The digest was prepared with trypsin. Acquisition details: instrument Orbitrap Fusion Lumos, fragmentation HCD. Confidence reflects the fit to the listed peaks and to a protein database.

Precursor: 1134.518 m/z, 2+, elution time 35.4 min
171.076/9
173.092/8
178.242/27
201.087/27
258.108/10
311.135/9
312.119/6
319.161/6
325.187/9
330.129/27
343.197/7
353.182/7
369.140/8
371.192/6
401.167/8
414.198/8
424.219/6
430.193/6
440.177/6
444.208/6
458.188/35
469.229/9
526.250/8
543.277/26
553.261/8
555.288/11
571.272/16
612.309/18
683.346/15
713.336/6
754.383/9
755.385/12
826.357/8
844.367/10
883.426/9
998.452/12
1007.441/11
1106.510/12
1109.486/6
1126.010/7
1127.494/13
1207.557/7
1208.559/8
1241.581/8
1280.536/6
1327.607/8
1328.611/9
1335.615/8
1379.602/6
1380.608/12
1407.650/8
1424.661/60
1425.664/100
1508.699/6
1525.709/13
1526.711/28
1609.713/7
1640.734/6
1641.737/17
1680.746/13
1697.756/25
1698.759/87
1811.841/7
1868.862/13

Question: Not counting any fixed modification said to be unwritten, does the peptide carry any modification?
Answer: None to report.

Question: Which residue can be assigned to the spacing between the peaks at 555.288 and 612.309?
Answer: A difference of 57.021 is observed; it matches glycine (G), residue mass 57.021.

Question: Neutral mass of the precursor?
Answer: It is 2267.021 Da, since (m/z − 1.00728) × 2 gives that value.

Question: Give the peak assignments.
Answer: y3 +TQA 319.16, y5 +HV 555.29, y6 +G 612.31, y7 +A 683.35, y8 +A 754.38, y9 +E 883.43, y10 +D 998.45, y11 +E 1127.49, y13 +SL 1327.61, y14 +P 1424.66, y15 +T 1525.71, y16 +D 1640.73, y17 +G 1697.76, b2 +AE 201.09, b3 +E 330.13, b4 +A 401.17, b5 +G 458.19, b6 +I 571.27, b9 +GDT 844.37, y11-H2O 1109.49, y17-NH3 1680.75, b3-H2O 312.12, b5-H2O 440.18, b6-H2O 553.26, b9-H2O 826.36, a2 173.09, a5 430.19, a6 543.28, prec-NH3^2 1126.01, internal EAG 258.11, internal EAGI 371.19, y13 M+1 1328.61, y14 M+1 1425.66

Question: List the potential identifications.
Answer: AEEAGIGDTPSLEDEAAGHVTQA
Reliability: almost certain, 99%

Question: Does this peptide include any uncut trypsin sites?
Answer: Zero missed sites.

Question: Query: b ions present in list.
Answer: b2, b3, b4, b5, b6 and b9.